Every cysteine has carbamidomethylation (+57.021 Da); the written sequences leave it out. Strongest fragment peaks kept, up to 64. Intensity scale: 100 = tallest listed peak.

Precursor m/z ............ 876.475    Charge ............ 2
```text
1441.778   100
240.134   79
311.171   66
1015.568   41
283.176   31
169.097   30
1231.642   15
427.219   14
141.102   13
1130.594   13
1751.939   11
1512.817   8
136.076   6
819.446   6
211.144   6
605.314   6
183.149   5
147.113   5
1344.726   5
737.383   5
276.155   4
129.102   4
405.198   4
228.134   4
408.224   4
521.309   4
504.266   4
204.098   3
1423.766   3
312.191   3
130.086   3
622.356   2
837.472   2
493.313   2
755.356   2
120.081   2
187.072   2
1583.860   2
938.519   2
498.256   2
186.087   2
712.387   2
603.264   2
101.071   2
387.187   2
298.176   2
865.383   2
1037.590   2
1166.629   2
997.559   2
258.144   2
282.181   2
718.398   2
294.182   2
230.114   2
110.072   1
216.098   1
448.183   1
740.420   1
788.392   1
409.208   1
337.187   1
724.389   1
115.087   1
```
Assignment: PAAAPLTDPVTLTVEEK
Probability: 99%
PTMs: none; Formula: C78H130N18O27; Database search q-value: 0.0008; Neutral mass: 1750.935 Da
Interpreted peaks: 129.10 (y1-H2O) | 130.09 (y1-NH3) | 141.10 (a2) | 147.11 (y1) | 169.10 (b2) | 183.15 (internal PL-CO) | 211.14 (internal PL) | 240.13 (b3) | 258.14 (y2-H2O) | 276.16 (y2) | 282.18 (internal APL) | 283.18 (a4) | 294.18 (internal PLT-H2O) | 298.18 (internal PVT) | 311.17 (b4) | 312.19 (internal PLT) | 387.19 (y3-H2O) | 405.20 (y3) | 408.22 (b5) | 427.22 (internal PLTD) | 493.31 (a6) | 504.27 (y4) | 521.31 (b6) | 605.31 (y5) | 622.36 (b7) | 712.39 (y13-H2O(2+)) | 718.40 (y6) | 737.38 (b8) | 819.45 (y7) | 997.56 (y9-H2O) | 1015.57 (y9) | 1130.59 (y10) | 1231.64 (y11) | 1344.73 (y12) | 1423.77 (y13-H2O) | 1441.78 (y13) | 1512.82 (y14) | 1583.86 (y15) | 1751.94 (parent)

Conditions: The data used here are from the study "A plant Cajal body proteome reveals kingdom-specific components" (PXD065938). Sample species: Nicotiana benthamiana. The sample: material: leaf; extract: streptavidin-enriched biotinylated proteins; treatment: biotin labelling; method: Q Exactive HF, top7; pooled peak list. The proteins were cleaved with trypsin. Fragments with a clear isotope pattern were recalculated as singly charged ions.